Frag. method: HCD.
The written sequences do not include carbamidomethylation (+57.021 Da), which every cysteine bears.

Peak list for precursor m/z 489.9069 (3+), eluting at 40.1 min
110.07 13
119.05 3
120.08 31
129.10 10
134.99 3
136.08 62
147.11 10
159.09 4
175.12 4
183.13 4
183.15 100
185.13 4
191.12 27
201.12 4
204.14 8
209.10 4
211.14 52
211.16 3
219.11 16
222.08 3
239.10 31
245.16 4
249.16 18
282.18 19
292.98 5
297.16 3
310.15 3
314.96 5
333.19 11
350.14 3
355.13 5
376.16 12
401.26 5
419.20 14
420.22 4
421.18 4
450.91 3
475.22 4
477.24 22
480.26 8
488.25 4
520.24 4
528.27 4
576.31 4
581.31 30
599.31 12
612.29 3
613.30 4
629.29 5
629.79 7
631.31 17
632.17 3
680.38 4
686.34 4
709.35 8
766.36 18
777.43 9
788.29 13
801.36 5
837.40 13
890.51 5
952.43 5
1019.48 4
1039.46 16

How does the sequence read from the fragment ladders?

The precursor at m/z 489.9069 with charge 3+ has a neutral mass of 1466.699 Da.

The y ladder begins at 19.018 (water plus a proton) and is read from the C-terminus:
y2 239.10: +220.08 = maybe G + Y; order not shown
y3 376.16: +137.06 = H
y4 475.22: +99.06 = V
y5 612.29: +137.07 = H
y6 709.35: +97.06 = P
y7 766.36: +57.01 = G
y8 837.40: +71.04 = A
y9 952.43: +115.03 = D
y10 1039.46: +87.03 = S
Step from the final y ion to the whole peptide (MH+): 428.25 = residues left unassigned

b series, read from the N-terminus, starting from a proton (1.007):
b2 211.14: +210.13 = maybe L/I + P; order not shown
b3 282.18: +71.04 = A
b 631.31: +349.13 = maybe W + Y; order not shown

From b 282.18, y 1039.46 and the neutral mass: 147.07 = F

Putting the steps together: <gap 210.13>AFSDAGPHVH<gap 220.08>. This is not a full sequence.

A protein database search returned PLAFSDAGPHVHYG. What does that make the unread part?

The gap of 210.13 is PL, calculated 210.137.
The gap of 220.08 is YG, calculated 220.085.
Peptide mass: 1466.694 Da (calculated).

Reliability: very high, 99%
Peak identities: 110.07 is imm(H) | 120.08 is imm(F) | 136.08 is imm(Y) | 183.15 is a2 | 185.13 is int. LA | 191.12 is int. AF-CO | 211.14 is b2 | 219.11 is int. AF | 239.10 is y2 | 282.18 is b3 | 350.14 is int. FSD | 376.16 is y3 | 419.20 is y8 2+ | 421.18 is int. AFSD | 475.22 is y4 | 520.24 is y10 2+ | 612.29 is y5 | 613.30 is b6-H2O | 629.29 is y12 2+ | 631.31 is b6 | 709.35 is y6 | 766.36 is y7 | 837.40 is y8 | 952.43 is y9 | 1039.46 is y10